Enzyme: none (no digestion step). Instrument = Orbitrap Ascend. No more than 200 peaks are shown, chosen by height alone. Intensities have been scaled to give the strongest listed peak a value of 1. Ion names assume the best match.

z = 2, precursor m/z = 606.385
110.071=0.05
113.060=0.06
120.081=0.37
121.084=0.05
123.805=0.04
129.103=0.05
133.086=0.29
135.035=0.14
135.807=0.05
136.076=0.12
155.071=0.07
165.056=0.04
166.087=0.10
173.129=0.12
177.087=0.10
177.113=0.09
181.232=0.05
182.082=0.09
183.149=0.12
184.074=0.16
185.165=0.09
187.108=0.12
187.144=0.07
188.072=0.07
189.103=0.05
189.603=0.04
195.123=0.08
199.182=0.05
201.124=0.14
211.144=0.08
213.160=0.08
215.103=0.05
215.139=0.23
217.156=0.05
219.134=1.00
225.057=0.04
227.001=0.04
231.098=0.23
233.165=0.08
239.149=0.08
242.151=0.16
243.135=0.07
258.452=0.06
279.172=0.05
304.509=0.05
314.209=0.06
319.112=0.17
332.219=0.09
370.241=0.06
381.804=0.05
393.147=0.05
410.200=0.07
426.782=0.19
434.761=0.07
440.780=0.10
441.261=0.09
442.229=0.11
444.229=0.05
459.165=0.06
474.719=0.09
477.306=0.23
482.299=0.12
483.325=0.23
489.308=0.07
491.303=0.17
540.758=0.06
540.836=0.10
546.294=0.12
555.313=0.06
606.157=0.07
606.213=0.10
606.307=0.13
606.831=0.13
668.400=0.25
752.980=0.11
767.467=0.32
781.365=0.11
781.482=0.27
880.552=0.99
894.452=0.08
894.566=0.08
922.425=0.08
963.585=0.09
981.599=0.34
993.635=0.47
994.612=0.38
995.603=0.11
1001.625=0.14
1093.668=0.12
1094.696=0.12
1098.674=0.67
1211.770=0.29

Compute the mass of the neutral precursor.
1210.755 Da, calculated as (m/z − 1.00728) × 2.

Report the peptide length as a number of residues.
Peptide length = 11 residues.

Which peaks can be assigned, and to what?
183.149 (a2); 201.124 (y2-H2O); 211.144 (b2); 219.134 (y2); 314.209 (y3-H2O); 332.219 (y3); 440.780 (b8++); 442.229 (PTDK internal); 540.836 (y10-H2O++); 555.313 (b5); 668.400 (b6); 781.482 (b7); 880.552 (b8); 993.635 (b9); 1001.625 (y9); 1098.674 (y10); 1211.770 (precursor)

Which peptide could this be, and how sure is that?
{"IPTDKLLVITV": "99%"}

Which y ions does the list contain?
y2, y3, y9 and y10.